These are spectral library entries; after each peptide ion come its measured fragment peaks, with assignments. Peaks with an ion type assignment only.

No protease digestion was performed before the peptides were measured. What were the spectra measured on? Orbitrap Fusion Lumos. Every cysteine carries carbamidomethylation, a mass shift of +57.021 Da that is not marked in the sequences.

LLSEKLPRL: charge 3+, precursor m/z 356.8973
(385.254,100) "y3"
(626.434,61) "y5"
(842.508,61) "y7"
(498.337,55) "y4"
(199.180,19) "a2"
(755.471,19) "y6"
(368.227,18) "y3-NH3"
(189.086,16) "int(SE-CO)"
(313.719,7) "y5²⁺"
(217.081,6) "int(SE)"
(458.258,6) "int(LSEK)"
(305.204,5) "y5-NH3²⁺"
(825.485,5) "y7-NH3"
(227.173,3) "b2"
(132.101,3) "y1"
(102.054,3) "immonium E"
ID confidence: 99%